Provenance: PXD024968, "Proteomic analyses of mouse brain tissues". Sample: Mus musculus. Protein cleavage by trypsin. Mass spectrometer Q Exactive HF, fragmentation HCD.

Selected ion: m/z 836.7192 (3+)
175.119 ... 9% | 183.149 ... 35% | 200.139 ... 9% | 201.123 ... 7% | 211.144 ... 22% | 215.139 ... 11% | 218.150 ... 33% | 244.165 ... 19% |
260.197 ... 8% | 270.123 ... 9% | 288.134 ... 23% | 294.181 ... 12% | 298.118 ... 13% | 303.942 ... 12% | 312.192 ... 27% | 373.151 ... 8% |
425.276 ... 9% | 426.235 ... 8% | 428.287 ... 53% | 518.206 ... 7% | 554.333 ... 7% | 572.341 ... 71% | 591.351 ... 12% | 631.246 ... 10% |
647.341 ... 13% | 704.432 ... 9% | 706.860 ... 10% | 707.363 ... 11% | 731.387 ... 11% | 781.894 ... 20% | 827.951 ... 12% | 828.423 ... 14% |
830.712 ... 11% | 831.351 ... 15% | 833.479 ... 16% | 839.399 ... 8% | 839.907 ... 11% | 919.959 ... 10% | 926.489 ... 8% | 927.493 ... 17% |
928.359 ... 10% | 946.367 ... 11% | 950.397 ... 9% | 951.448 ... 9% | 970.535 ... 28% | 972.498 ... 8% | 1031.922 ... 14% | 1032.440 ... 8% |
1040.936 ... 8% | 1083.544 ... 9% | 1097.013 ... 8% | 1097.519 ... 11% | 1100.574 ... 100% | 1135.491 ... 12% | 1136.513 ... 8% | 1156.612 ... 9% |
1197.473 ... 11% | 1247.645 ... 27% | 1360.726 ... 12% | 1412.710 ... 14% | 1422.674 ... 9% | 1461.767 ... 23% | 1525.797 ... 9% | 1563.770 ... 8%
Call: EWGYASHN(deam)GPDHWHELYPIAK
Chance of being right: 98%
Precursor mass error: +2.5 ppm
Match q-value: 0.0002
Source protein: Carbonic anhydrase 3 (Ca3, P16015)
Protein positions: 4-24
Organism: Mus musculus
Fragment annotation:
y2-H2O: 200.139
y2-NH3: 201.123
y2: 218.150
a2: 288.134
b2-H2O: 298.118
b3: 373.151
y4: 428.287
b4-H2O: 518.206
y5: 591.351
y10++: 647.341
y6: 704.432
y13++: 781.894
p-H2O+++: 830.712
b7: 831.351
y7: 833.479
y14++: 839.399
y14++ M+1: 839.907
b8-H2O: 928.359
b8: 946.367
b16-H2O++: 950.397
y16++: 951.448
y8: 970.535
b17-H2O++: 1031.922
b17++: 1040.936
y19++: 1097.013
y19++ M+1: 1097.519
y9: 1156.612
b11-H2O: 1197.473